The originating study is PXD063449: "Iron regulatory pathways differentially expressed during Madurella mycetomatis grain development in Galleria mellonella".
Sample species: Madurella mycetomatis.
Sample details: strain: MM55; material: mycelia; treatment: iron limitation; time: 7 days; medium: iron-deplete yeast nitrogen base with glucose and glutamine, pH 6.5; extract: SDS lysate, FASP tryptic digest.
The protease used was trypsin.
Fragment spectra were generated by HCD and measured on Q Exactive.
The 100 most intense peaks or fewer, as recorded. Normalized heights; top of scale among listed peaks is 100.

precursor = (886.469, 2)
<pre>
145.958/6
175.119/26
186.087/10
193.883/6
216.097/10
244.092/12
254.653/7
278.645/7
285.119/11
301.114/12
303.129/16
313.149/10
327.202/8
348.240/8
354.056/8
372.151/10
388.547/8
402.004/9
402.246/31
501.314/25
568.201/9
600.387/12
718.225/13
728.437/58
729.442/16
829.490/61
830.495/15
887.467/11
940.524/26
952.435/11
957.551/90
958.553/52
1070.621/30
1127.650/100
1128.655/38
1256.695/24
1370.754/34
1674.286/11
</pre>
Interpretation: VSSGANEGIQTGAVVGAVR (confidence 0.99)
Formula: C73H126N24O27; Bond coverage: 11 of 18; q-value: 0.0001; Species: Madurella mycetomatis; Residues the ladder does not order: V1-A5, G12-A13, G16-V18
Assigned peaks: y1 = 175.119 | internal AN = 186.087 | internal SGA = 216.097 | internal NE = 244.092 | internal NEG = 301.114 | internal SSGA = 303.129 | b4-H2O = 313.149 | internal GAVV = 327.202 | internal GANE = 372.151 | y4 = 402.246 | y5 = 501.314 | y6 = 600.387 | y8 = 728.437 | y8 isotope = 729.442 | y9 = 829.490 | y9 isotope = 830.495 | y10-NH3 = 940.524 | y10 = 957.551 | y10 isotope = 958.553 | y11 = 1070.621 | y12 = 1127.650 | y12 isotope = 1128.655 | y13 = 1256.695 | y14 = 1370.754